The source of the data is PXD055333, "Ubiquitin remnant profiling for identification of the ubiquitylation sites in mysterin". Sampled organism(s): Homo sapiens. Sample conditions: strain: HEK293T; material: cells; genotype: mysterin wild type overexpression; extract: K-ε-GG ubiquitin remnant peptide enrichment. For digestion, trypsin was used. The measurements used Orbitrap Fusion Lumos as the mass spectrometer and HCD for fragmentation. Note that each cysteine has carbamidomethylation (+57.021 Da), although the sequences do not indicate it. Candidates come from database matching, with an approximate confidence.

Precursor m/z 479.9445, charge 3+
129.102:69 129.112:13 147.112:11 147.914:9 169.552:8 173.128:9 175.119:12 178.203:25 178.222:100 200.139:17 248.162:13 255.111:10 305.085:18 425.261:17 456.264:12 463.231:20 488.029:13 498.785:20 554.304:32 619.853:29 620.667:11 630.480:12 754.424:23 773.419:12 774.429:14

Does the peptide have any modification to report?
Yes: a diglycine remnant of ubiquitin on K5.

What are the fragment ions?
175.119 y1+
200.139 b2+
425.261 y3+
456.264 y10+++
498.785 y7++
554.304 y4+
619.853 y9++
754.424 y6+

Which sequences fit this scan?
AKLEK[GG]SLEHLR
Posterior probability: 0.99